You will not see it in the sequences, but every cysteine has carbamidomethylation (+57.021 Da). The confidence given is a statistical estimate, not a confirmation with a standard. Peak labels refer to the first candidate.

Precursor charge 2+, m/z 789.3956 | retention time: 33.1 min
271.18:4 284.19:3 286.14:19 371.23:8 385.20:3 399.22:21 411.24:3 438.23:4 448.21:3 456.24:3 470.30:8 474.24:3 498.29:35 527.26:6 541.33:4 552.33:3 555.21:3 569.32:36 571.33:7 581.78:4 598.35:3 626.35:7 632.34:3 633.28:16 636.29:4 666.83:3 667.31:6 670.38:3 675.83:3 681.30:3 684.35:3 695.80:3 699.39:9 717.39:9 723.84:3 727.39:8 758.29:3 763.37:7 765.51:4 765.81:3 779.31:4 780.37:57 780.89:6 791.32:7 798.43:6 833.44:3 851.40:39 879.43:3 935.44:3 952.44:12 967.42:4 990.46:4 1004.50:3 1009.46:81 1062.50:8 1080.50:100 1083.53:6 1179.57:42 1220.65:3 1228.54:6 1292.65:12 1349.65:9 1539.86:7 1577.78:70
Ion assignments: 286.14 b3; 371.23 a4; 399.22 b4; 448.21 y4; 498.29 b5; 541.33 a6; 569.32 b6; 581.78 y12-17^2; 598.35 a7; 626.35 b7; 633.28 y6; 666.83 y14-17^2; 727.39 b8; 780.37 y7; 780.89 p-17^2; 798.43 b9; 851.40 y8; 952.44 y9; 1009.46 y10; 1062.50 y11-18; 1080.50 y11; 1179.57 y12; 1292.65 y13; 1349.65 y14; 1577.78 p
Proposed peptide: DLGLVAGTAFANSEGR
P(correct): 99%
Theoretical neutral mass: 1576.7845 Da; Intensity explained: 78%; Backbone bonds with an ion: 10 of 15; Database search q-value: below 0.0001; From protein: Amidohydrolase 3 domain-containing protein (PDIGIT_LOCUS11048, A0A9W4ULK8); Location: 889-904; Species: Periconia digitata

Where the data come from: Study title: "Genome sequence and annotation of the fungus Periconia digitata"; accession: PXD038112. The sample was taken from Periconia digitata. Conditions of this sample: strain: Y3 (CNCM I-4278); material: mycelium. Protease: trypsin. Note that the instrument was timsTOF Pro.